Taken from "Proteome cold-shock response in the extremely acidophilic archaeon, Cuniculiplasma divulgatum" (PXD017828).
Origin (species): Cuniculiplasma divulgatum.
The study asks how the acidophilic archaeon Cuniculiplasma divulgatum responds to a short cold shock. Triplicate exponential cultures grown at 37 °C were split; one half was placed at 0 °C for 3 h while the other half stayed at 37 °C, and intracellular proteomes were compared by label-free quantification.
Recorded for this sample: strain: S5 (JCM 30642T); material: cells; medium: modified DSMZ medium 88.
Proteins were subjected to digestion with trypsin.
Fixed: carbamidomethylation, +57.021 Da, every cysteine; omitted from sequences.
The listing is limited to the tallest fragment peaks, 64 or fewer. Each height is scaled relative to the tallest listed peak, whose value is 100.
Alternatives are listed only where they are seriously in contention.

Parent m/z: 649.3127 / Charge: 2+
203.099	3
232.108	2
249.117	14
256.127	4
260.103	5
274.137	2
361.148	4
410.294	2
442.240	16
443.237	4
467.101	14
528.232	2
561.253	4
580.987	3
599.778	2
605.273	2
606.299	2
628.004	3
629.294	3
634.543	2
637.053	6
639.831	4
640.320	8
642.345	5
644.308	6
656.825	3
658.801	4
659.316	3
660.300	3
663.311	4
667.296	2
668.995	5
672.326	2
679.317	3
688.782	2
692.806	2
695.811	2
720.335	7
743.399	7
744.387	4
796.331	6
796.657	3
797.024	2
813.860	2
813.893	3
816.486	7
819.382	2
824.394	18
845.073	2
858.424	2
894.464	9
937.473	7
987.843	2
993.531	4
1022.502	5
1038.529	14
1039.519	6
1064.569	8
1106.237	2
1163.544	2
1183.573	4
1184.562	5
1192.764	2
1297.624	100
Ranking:
  VCTLYGSNLDR [highly likely, 90%]
Molecular formula: C54H88N16O19S | Calculated mass: 1296.6132 Da | Measured neutral mass: 1296.611 Da
Peaks accounted for: y7 = 824.394, y8 = 937.473, y9 = 1038.529, y10++ = 599.778, b2 = 260.103, b3 = 361.148, y6-NH3 = 644.308, a2 = 232.108, p-H2O++ = 640.320, p = 1297.624